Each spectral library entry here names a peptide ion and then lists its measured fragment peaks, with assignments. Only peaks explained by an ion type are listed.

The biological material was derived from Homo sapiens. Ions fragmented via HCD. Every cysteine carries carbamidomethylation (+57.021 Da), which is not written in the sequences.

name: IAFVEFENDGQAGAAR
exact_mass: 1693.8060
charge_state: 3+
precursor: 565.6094
data:
  445.252: 100  # y5
  374.215: 88  # y4
  120.081: 28  # immonium F
  630.330: 27  # y7
  560.310: 24  # b5
  332.196: 21  # b3
  185.129: 17  # b2
  431.265: 15  # b4
  573.309: 12  # y6
  317.194: 11  # y3
  447.225: 11  # int. AFVE
  556.284: 10  # y6-NH3
  745.360: 10  # y8
  707.381: 10  # b6
  157.134: 9  # a2
  859.403: 9  # y9
  246.156: 6  # y2
  175.119: 6  # y1
  186.088: 5  # int. GQ
  277.118: 5  # int. EF
  223.130: 4  # y5++
  1065.488: 4  # b9
  415.158: 4  # int. NDGQ
  532.316: 4  # a5
  506.190: 4  # int. FEND
  359.117: 3  # int. END
  376.187: 3  # int. FVE
  318.182: 3  # int. AFV
  229.118: 3  # int. VE
  391.163: 3  # int. FEN
Certainty: 0.99